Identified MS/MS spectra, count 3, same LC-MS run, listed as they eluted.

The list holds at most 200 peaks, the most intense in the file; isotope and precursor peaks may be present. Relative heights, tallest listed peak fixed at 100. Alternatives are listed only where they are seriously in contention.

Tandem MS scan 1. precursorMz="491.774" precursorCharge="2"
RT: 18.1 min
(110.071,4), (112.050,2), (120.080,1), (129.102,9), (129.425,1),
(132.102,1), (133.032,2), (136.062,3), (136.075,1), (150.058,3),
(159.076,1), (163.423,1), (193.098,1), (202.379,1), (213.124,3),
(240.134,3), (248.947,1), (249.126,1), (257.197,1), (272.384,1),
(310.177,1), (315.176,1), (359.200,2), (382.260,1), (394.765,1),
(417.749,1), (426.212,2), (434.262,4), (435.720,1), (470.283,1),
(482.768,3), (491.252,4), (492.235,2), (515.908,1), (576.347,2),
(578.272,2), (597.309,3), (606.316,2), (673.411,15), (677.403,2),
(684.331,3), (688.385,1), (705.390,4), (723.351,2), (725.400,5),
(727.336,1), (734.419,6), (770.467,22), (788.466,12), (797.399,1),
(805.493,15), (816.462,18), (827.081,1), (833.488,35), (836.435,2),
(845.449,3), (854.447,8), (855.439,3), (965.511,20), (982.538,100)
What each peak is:
136.075: imm Y
150.058: y1
240.134: b2-H2O
249.126: y2
359.200: b6-NH3++
482.768: parent-H2O++
597.309: y5
725.400: y6
734.419: b6
805.493: a7
816.462: b7-NH3
833.488: b7
836.435: y7-H2O
854.447: y7
982.538: parent
Candidate sequences: {"KEKKGYVM": "99%"}
Modified residues: none

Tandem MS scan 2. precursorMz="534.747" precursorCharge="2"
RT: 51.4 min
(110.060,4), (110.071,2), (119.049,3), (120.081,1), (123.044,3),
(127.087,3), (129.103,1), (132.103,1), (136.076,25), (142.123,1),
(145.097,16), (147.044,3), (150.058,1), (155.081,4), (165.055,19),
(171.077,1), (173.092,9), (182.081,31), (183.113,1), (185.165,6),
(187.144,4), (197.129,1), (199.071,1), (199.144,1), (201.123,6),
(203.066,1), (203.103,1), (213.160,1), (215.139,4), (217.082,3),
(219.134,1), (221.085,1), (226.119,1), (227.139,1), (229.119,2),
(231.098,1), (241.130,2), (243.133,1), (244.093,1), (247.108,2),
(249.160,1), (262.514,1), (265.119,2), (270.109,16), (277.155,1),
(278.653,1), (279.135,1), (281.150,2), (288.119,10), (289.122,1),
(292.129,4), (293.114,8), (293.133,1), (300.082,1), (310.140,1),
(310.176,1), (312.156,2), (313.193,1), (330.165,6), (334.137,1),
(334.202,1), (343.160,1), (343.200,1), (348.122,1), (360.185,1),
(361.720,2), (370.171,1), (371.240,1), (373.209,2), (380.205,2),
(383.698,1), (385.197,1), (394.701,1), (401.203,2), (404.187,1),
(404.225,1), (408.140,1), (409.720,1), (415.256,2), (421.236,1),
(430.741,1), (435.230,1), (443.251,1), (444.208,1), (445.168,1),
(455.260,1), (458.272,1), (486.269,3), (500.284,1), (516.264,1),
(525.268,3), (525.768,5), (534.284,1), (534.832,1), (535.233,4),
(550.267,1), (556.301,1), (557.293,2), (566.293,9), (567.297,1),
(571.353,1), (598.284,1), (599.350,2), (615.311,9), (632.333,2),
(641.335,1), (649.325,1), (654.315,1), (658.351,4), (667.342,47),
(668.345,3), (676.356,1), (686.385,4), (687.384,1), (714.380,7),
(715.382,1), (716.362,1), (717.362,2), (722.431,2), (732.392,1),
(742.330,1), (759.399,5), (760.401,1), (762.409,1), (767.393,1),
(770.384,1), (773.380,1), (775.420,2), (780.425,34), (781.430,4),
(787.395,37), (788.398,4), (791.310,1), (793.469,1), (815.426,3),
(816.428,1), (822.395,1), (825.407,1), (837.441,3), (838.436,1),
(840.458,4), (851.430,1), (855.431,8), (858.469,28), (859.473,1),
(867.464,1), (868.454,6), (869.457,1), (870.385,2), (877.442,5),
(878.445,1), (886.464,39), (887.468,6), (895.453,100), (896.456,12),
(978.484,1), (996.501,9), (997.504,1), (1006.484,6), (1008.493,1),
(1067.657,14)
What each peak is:
136.076: imm Y
182.081: y1
215.139: a2
243.133: b2
312.156: b3-H2O
330.165: b3
415.256: a4
443.251: b4
557.293: b5
658.351: b6
773.380: b7
870.385: b8-NH3
Candidate sequences: {"LESLNTDNY": "85%", "LSELNTDNY": "5%"}
These differ by one swap of neighbours.
Modified residues: none
Probably co-isolated: ATDLTREVY (2+), giving b2 173.092, y2 281.150, b3 288.119, b4 401.203, y4 566.293, y5 667.342, y6 780.425, b7 787.395, b8 886.464, y7 895.453, y8 996.501

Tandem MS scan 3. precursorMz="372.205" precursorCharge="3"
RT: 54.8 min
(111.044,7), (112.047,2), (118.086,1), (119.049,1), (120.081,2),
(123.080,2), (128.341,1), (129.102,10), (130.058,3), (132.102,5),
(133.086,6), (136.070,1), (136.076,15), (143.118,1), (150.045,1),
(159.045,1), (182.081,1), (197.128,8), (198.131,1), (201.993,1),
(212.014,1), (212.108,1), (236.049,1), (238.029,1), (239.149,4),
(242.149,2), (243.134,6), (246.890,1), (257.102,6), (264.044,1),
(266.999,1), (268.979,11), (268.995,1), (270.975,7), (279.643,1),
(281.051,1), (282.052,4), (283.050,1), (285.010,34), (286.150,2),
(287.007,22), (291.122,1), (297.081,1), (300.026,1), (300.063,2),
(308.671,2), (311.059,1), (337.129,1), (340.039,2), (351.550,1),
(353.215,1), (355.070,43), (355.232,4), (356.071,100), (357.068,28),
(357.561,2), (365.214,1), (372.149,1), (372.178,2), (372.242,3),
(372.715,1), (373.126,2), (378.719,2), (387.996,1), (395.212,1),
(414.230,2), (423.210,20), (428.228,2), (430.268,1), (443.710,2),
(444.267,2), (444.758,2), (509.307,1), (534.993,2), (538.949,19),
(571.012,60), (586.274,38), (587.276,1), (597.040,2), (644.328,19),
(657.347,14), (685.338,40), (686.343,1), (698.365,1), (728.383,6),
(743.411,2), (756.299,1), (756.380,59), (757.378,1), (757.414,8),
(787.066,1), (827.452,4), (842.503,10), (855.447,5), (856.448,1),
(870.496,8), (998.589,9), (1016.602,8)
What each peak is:
132.102: y1
136.076: imm Y
212.108: b3++
242.149: y2-H2O
243.134: y2-NH3
286.150: b2
395.212: a3
423.210: b3
428.228: b7++
430.268: y4
586.274: b4
587.276: b4 M+1
657.347: a5
685.338: b5
686.343: b5 M+1
728.383: a6
756.380: b6
757.378: b6 M+1
827.452: a7
855.447: b7
856.448: b7 M+1
Candidate sequences: {"REHYVAVQL": "99%"}
Modified residues: none

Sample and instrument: Derived from Homo sapiens. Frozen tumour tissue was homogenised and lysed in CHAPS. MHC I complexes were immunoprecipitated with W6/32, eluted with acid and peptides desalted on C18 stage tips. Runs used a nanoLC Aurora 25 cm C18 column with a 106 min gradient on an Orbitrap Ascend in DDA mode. Sample conditions: material: primary tumor tissue (large intestine); clinical group: colorectal adenocarcinoma; extract: HLA class I peptides (W6/32 immunoprecipitation). The experiment did not involve protease digestion of the sample. MS instrument: Orbitrap Ascend.